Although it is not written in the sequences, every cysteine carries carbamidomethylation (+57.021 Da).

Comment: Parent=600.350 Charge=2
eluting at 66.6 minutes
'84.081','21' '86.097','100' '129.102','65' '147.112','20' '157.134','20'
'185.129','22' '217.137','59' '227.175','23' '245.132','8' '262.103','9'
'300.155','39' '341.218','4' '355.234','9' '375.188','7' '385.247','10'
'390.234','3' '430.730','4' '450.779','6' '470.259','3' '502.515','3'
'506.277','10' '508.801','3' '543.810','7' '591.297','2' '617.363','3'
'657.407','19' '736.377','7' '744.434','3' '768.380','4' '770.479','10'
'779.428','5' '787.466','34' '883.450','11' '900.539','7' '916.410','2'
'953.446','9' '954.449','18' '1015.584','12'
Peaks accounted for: y1 147.11, y3 390.23, y5 617.36, y7 787.47, y8 2+ 450.78, y9 1015.58, y10 2+ 543.81, b2 185.13, b3 300.16, b5 470.26, y1-H2O 129.10, a2 157.13, internal LNL 341.22, imm. K-NH3 84.08, imm. L/I 86.10
Proposed peptide: LADIGLNLKDK
Probability: 99%
Modifications: none | Elemental formula: C53H94N14O17 | Calculated mass: 1198.6921 Da | Cleavages seen: 8 of 10 | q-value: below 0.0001 | From protein: Probable 3-hydroxyacyl-CoA dehydrogenase B0272.3 (B0272.3, P41938) | Residues: 148-158 | Taxon: Caenorhabditis elegans | Precursor neutral mass: 1198.685 Da

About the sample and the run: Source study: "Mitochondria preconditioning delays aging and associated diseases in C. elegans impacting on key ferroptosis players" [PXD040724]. Taxon: Caenorhabditis elegans. About 4000 worms per sample lysed with a TissueLyser II, in-solution tryptic digestion, micro-SPE clean-up, LC-MS/MS on a Q Exactive. The sample: material: whole worms; extract: tryptic digest of worm lysate. Proteolytic enzyme: trypsin. Mass spectrometer: Q Exactive.